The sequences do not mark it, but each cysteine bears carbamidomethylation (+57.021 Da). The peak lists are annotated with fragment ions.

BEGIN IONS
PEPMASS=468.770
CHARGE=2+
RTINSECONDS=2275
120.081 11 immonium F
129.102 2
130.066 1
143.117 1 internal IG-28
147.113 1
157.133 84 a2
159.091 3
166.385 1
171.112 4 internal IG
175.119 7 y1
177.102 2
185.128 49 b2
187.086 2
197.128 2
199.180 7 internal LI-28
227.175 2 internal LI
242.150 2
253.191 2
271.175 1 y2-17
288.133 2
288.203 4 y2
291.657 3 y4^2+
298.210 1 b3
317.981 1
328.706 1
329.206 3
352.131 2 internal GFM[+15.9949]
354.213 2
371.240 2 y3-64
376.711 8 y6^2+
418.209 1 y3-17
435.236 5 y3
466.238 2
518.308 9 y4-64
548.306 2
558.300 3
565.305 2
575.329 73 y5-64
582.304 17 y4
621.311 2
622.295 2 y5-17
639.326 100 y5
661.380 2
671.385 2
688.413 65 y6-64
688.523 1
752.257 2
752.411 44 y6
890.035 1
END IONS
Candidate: ALIGFM[+15.9949]LR
Assignment confidence: secure, 99%
Mods: oxidation on M6 | Formula: C43H73N11O10S | Backbone bonds with an ion: 6 of 7 | Protein: Photosystem II D2 protein (psbD, P56761) | Residues: 122-129 | Protein's organism: Arabidopsis thaliana | Precursor neutral mass: 935.525 Da

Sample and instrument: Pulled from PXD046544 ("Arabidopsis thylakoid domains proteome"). The biological material was derived from Arabidopsis thaliana. Thylakoids from rosettes solubilised with digitonin, fractions pelleted by differential centrifugation; short SDS-PAGE, in-gel trypsin digestion; C18 nanoLC 60 min gradient, Q Exactive HF data-dependent MS/MS, iRT peptides spiked. The proteins were cleaved with trypsin. The fragments were produced by HCD.